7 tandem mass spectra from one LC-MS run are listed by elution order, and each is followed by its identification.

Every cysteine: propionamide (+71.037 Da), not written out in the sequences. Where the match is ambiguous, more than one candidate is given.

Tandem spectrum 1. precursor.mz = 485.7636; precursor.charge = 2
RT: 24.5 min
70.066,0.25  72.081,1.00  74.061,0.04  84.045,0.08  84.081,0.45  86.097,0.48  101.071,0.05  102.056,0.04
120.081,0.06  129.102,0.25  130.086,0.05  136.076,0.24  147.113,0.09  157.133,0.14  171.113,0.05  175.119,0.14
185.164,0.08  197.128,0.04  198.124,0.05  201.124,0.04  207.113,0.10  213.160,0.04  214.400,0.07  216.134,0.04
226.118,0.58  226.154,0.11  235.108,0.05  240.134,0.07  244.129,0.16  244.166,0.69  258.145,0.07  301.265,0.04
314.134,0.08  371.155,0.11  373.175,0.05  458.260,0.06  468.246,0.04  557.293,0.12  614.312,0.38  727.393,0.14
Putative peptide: GSVLGPTDPK - very strong
Mods: none
Peak identities:
70.066,0.25[Imm-P]  72.081,1.00[Imm-V]  74.061,0.04[Imm-T]  84.045,0.08[unassigned]  84.081,0.45[Imm-K-17]  86.097,0.48[Imm-L/I]  101.071,0.05[unassigned]  102.056,0.04[unassigned]
120.081,0.06[unassigned]  129.102,0.25[y1-18]  130.086,0.05[y1-17]  136.076,0.24[unassigned]  147.113,0.09[y1]  157.133,0.14[unassigned]  171.113,0.05[int(LG)]  175.119,0.14[unassigned]
185.164,0.08[int(VL-28)]  197.128,0.04[unassigned]  198.124,0.05[unassigned]  201.124,0.04[unassigned]  207.113,0.10[unassigned]  213.160,0.04[int(VL)]  214.400,0.07[unassigned]  216.134,0.04[a3]
226.118,0.58[b3-18]  226.154,0.11[y2-18]  235.108,0.05[unassigned]  240.134,0.07[unassigned]  244.129,0.16[b3]  244.166,0.69[y2]  258.145,0.07[unassigned]  301.265,0.04[unassigned]
314.134,0.08[int(PTD)]  371.155,0.11[int(GPTD)]  373.175,0.05[unassigned]  458.260,0.06[unassigned]  468.246,0.04[unassigned]  557.293,0.12[y5]  614.312,0.38[y6]  727.393,0.14[y7]

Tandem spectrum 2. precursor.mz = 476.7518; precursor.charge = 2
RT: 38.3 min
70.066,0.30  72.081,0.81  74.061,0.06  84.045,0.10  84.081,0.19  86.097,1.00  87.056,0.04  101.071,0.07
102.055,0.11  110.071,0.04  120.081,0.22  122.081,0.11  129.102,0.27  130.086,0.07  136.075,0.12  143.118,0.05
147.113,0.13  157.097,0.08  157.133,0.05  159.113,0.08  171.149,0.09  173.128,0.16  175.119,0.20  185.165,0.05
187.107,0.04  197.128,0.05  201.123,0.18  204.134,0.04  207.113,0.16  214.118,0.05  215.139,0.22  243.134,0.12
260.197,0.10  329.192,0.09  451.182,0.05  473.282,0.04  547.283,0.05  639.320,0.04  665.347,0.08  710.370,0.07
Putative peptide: LEATYDIK - strong
Mods: none
Peak identities:
70.066,0.30[unassigned]  72.081,0.81[unassigned]  74.061,0.06[Imm-T]  84.045,0.10[Imm-E-18]  84.081,0.19[Imm-K-17]  86.097,1.00[Imm-L/I]  87.056,0.04[unassigned]  101.071,0.07[unassigned]
102.055,0.11[Imm-E]  110.071,0.04[unassigned]  120.081,0.22[unassigned]  122.081,0.11[unassigned]  129.102,0.27[y1-18]  130.086,0.07[y1-17]  136.075,0.12[Imm-Y]  143.118,0.05[unassigned]
147.113,0.13[y1]  157.097,0.08[unassigned]  157.133,0.05[unassigned]  159.113,0.08[unassigned]  171.149,0.09[unassigned]  173.128,0.16[unassigned]  175.119,0.20[unassigned]  185.165,0.05[unassigned]
187.107,0.04[unassigned]  197.128,0.05[unassigned]  201.123,0.18[unassigned]  204.134,0.04[unassigned]  207.113,0.16[unassigned]  214.118,0.05[unassigned]  215.139,0.22[a2]  243.134,0.12[b2]
260.197,0.10[y2]  329.192,0.09[unassigned]  451.182,0.05[int(ATYD)]  473.282,0.04[unassigned]  547.283,0.05[unassigned]  639.320,0.04[unassigned]  665.347,0.08[unassigned]  710.370,0.07[y6]

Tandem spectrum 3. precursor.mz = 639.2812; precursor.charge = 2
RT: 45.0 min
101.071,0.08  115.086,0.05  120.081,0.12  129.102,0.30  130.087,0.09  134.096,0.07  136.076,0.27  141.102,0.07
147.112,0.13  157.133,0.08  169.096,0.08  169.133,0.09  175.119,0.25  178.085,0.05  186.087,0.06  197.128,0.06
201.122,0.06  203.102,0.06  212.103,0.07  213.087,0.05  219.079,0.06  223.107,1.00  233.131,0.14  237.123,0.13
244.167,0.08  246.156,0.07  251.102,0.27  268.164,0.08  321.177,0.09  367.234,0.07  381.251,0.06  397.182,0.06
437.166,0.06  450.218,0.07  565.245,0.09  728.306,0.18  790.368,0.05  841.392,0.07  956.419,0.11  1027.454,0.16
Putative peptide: SYADIYDESSK - very strong
Mods: none
Peak identities:
101.071,0.08[unassigned]  115.086,0.05[unassigned]  120.081,0.12[unassigned]  129.102,0.30[y1-18]  130.087,0.09[y1-17]  134.096,0.07[unassigned]  136.076,0.27[Imm-Y]  141.102,0.07[unassigned]
147.112,0.13[y1]  157.133,0.08[unassigned]  169.096,0.08[unassigned]  169.133,0.09[unassigned]  175.119,0.25[unassigned]  178.085,0.05[unassigned]  186.087,0.06[unassigned]  197.128,0.06[unassigned]
201.122,0.06[unassigned]  203.102,0.06[unassigned]  212.103,0.07[unassigned]  213.087,0.05[unassigned]  219.079,0.06[unassigned]  223.107,1.00[a2]  233.131,0.14[unassigned]  237.123,0.13[unassigned]
244.167,0.08[unassigned]  246.156,0.07[unassigned]  251.102,0.27[b2]  268.164,0.08[unassigned]  321.177,0.09[y3]  367.234,0.07[unassigned]  381.251,0.06[unassigned]  397.182,0.06[unassigned]
437.166,0.06[b4]  450.218,0.07[y4]  565.245,0.09[y5]  728.306,0.18[y6]  790.368,0.05[unassigned]  841.392,0.07[y7]  956.419,0.11[y8]  1027.454,0.16[y9]

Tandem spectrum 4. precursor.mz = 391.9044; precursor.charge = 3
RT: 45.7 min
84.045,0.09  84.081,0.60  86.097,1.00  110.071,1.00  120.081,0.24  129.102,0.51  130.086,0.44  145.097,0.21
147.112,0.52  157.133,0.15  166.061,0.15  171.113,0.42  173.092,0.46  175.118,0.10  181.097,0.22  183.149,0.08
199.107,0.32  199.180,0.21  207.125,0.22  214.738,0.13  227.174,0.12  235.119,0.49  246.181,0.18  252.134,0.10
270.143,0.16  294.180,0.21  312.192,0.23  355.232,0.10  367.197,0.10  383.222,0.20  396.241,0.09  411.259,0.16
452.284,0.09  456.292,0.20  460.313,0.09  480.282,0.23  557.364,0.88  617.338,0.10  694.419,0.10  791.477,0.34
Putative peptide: TLPAPHVPTIK - strong
Mods: none
Peak identities:
84.045,0.09[unassigned]  84.081,0.60[Imm-K-17]  86.097,1.00[Imm-L/I]  110.071,1.00[Imm-H]  120.081,0.24[unassigned]  129.102,0.51[y1-18]  130.086,0.44[y1-17]  145.097,0.21[unassigned]
147.112,0.52[y1]  157.133,0.15[unassigned]  166.061,0.15[unassigned]  171.113,0.42[int(PT-28)]  173.092,0.46[unassigned]  175.118,0.10[unassigned]  181.097,0.22[int(PT-18)]  183.149,0.08[unassigned]
199.107,0.32[int(PT)]  199.180,0.21[unassigned]  207.125,0.22[int(PH-28)]  214.738,0.13[unassigned]  227.174,0.12[unassigned]  235.119,0.49[int(PH)]  246.181,0.18[unassigned]  252.134,0.10[unassigned]
270.143,0.16[unassigned]  294.180,0.21[b3-18]  312.192,0.23[b3]  355.232,0.10[a4]  367.197,0.10[unassigned]  383.222,0.20[b4]  396.241,0.09[y7^2]  411.259,0.16[int(VPTI)]
452.284,0.09[a5]  456.292,0.20[unassigned]  460.313,0.09[unassigned]  480.282,0.23[b5]  557.364,0.88[y5]  617.338,0.10[b6]  694.419,0.10[y6]  791.477,0.34[y7]

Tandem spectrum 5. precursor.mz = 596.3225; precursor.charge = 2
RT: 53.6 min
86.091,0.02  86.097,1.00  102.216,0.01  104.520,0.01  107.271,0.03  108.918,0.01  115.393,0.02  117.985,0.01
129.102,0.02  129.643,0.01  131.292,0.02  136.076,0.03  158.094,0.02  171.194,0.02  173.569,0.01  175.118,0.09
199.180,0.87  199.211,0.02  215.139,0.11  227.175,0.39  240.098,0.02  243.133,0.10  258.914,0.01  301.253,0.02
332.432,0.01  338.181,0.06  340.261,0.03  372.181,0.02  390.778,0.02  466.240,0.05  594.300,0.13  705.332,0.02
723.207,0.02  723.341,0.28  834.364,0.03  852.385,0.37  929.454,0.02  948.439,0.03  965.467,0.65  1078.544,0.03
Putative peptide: LILEEQQYR - very strong
Mods: none
Peak identities:
86.091,0.02[unassigned]  86.097,1.00[Imm-L/I]  102.216,0.01[unassigned]  104.520,0.01[unassigned]  107.271,0.03[unassigned]  108.918,0.01[unassigned]  115.393,0.02[unassigned]  117.985,0.01[unassigned]
129.102,0.02[unassigned]  129.643,0.01[unassigned]  131.292,0.02[unassigned]  136.076,0.03[Imm-Y]  158.094,0.02[y1-17]  171.194,0.02[unassigned]  173.569,0.01[unassigned]  175.118,0.09[y1]
199.180,0.87[a2]  199.211,0.02[unassigned]  215.139,0.11[int(LE-28)]  227.175,0.39[b2]  240.098,0.02[unassigned]  243.133,0.10[int(LE)]  258.914,0.01[unassigned]  301.253,0.02[unassigned]
332.432,0.01[unassigned]  338.181,0.06[y2]  340.261,0.03[b3]  372.181,0.02[unassigned]  390.778,0.02[unassigned]  466.240,0.05[y3]  594.300,0.13[y4]  705.332,0.02[y5-18]
723.207,0.02[unassigned]  723.341,0.28[y5]  834.364,0.03[y6-18]  852.385,0.37[y6]  929.454,0.02[unassigned]  948.439,0.03[y7-17]  965.467,0.65[y7]  1078.544,0.03[y8]

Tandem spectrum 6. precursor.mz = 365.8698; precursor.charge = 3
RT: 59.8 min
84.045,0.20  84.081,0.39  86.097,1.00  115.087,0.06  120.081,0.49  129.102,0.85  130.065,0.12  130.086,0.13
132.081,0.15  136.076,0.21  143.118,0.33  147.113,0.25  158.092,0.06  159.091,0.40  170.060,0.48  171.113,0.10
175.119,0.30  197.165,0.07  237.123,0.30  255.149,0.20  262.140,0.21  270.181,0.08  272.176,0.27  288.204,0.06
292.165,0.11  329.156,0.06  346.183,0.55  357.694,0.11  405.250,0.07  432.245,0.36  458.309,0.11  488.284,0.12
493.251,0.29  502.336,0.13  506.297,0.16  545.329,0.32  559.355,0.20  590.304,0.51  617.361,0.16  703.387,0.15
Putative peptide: TYKLPFGNR - very strong
Mods: none
Peak identities:
84.045,0.20[unassigned]  84.081,0.39[Imm-K-17]  86.097,1.00[Imm-L/I]  115.087,0.06[unassigned]  120.081,0.49[Imm-F]  129.102,0.85[unassigned]  130.065,0.12[unassigned]  130.086,0.13[unassigned]
132.081,0.15[unassigned]  136.076,0.21[Imm-Y]  143.118,0.33[unassigned]  147.113,0.25[unassigned]  158.092,0.06[y1-17]  159.091,0.40[unassigned]  170.060,0.48[unassigned]  171.113,0.10[unassigned]
175.119,0.30[y1]  197.165,0.07[unassigned]  237.123,0.30[a2]  255.149,0.20[unassigned]  262.140,0.21[unassigned]  270.181,0.08[unassigned]  272.176,0.27[unassigned]  288.204,0.06[unassigned]
292.165,0.11[int(YK)]  329.156,0.06[y3-17]  346.183,0.55[y3]  357.694,0.11[unassigned]  405.250,0.07[int(YKL)]  432.245,0.36[unassigned]  458.309,0.11[unassigned]  488.284,0.12[b4-18]
493.251,0.29[y4]  502.336,0.13[unassigned]  506.297,0.16[b4]  545.329,0.32[unassigned]  559.355,0.20[unassigned]  590.304,0.51[y5]  617.361,0.16[unassigned]  703.387,0.15[y6]

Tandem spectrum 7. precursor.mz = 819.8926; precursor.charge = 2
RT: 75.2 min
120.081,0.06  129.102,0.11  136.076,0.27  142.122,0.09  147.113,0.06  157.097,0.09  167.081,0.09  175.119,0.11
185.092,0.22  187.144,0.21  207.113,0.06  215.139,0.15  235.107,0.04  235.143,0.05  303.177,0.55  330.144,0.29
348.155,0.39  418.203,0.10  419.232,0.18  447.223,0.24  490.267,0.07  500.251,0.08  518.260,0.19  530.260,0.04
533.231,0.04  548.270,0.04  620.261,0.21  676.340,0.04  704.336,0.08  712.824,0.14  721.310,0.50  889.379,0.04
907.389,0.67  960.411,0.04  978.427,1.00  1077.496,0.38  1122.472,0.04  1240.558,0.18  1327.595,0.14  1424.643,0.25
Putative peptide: ITPSYVAWTSDDQR - very strong
Mods: none
Peak identities:
120.081,0.06[unassigned]  129.102,0.11[unassigned]  136.076,0.27[Imm-Y]  142.122,0.09[unassigned]  147.113,0.06[unassigned]  157.097,0.09[int(PS-28)]  167.081,0.09[int(PS-18)]  175.119,0.11[y1]
185.092,0.22[int(PS)]  187.144,0.21[a2]  207.113,0.06[unassigned]  215.139,0.15[b2]  235.107,0.04[unassigned]  235.143,0.05[unassigned]  303.177,0.55[y2]  330.144,0.29[int(PSY-18)]
348.155,0.39[int(PSY)]  418.203,0.10[y3]  419.232,0.18[unassigned]  447.223,0.24[int(PSYV)]  490.267,0.07[unassigned]  500.251,0.08[unassigned]  518.260,0.19[int(PSYVA)]  530.260,0.04[unassigned]
533.231,0.04[y4]  548.270,0.04[unassigned]  620.261,0.21[y5]  676.340,0.04[unassigned]  704.336,0.08[int(PSYVAW)]  712.824,0.14[y12^2]  721.310,0.50[y6]  889.379,0.04[y7-18]
907.389,0.67[y7]  960.411,0.04[y8-18]  978.427,1.00[y8]  1077.496,0.38[y9]  1122.472,0.04[unassigned]  1240.558,0.18[y10]  1327.595,0.14[y11]  1424.643,0.25[y12]

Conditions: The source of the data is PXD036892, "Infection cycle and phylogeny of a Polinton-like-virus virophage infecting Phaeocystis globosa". Sample conditions: method: Q Exactive HF. Proteolysis: trypsin. Fragmentation = HCD.